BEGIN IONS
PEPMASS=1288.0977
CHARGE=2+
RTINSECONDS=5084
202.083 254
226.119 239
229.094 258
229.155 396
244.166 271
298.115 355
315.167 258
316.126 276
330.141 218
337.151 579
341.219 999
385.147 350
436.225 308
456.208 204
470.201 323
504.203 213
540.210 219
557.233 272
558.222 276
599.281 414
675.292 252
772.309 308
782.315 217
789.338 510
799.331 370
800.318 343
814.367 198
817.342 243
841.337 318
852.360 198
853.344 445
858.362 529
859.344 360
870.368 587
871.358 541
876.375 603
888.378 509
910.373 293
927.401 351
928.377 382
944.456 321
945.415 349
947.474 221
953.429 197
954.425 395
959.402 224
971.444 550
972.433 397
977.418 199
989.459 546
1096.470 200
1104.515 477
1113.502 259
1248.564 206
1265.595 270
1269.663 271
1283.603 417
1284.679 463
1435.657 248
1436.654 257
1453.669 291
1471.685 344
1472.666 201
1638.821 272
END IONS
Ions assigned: 202.083 = internal-SGG; 226.119 = internal-AGP; 229.094 = b3; 229.155 = y2; 298.115 = internal-SNN-H2O; 315.167 = internal-NSL; 316.126 = internal-SNN; 330.141 = b4; 470.201 = b6-H2O; 557.233 = b7-H2O; 558.222 = b7-NH3; 799.331 = b10-H2O; 800.318 = b10-NH3; 817.342 = b10; 870.368 = b11-H2O; 871.358 = b11-NH3; 888.378 = b11; 927.401 = b12-H2O; 928.377 = b12-NH3; 945.415 = b12; 989.459 = y10-H2O; 1096.470 = b14-NH3; 1104.515 = y11; 1113.502 = b14; 1265.595 = b16-H2O; 1283.603 = b16; 1453.669 = b18-H2O; 1471.685 = b18
Peptide call: GGNTGTSGGQAGPAGLSTPSTSTSNNSLP (confidence 90%)
Modifications: none
Formula: C102H167N33O45
Explained intensity: 44%
Bonds covered: 9 of 28
Source protein: AT-rich interactive domain-containing protein 3A (ARID3A, Q99856)
Location: 565-593
Observed mass: 2574.181 Da
Stretches of unproven order: G1-N3, G5-Q10, P13-A14, G15-L16, S17-T18, P19-S27, L28-P29

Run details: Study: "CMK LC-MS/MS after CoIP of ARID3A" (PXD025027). This sample is of Homo sapiens origin. Sample details: strain: CMK; health: myeloid leukemia of Down syndrome (cell line); extract: anti-ARID3A pull-down. Digest: trypsin. Run on Q Exactive HF, fragmented with HCD.